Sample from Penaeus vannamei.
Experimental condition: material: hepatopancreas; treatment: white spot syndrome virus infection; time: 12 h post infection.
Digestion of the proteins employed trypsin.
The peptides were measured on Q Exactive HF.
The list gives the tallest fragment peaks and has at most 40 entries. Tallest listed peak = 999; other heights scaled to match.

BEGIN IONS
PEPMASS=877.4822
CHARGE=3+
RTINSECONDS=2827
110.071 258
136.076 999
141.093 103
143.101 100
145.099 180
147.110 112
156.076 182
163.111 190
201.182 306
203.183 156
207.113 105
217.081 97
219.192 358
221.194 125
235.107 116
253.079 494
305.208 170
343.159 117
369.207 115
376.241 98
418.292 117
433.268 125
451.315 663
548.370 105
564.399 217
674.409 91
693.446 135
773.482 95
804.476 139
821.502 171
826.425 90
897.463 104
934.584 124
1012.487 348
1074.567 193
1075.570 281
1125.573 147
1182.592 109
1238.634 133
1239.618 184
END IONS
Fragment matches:
mz,ion
451.315,y1 +K[+304.2054]
564.399,y2 +I
693.446,y3 +E
821.502,y4 +Q
934.584,y5 +I
433.268,b1 +[+304.2054]-Q
826.425,b4 +ETY
897.463,b5 +A
1012.487,b6 +D
1125.573,b7 +I
1182.592,b8 +G
1239.618,b9 +G
804.476,y4-NH3
207.113,YA-CO internal
217.081,DT internal
235.107,YA internal
343.159,DIGG internal
136.076,Imm-Y
Possible sequences:
- [+304.2054]-QETYADIGGLDTQIQEIK[+304.2054] | very high
Modified residues: an iTRAQ 8-plex tag on the N-terminus and an iTRAQ 8-plex tag on K18; Chemical formula: C101[13C]14H188N28[15N]2O39; Precursor mass error: +7.1 ppm; Intensity explained: 50%; Cleavages seen: 12 of 17; Protein match: 26S protease regulatory subunit 4 (C7M84_023157, A0A3R7NCQ6); Position in protein: 142-159; Organism: Penaeus vannamei; Measured neutral mass: 2629.425 Da; Residues the ladder does not order: E2-Y4, L10-Q13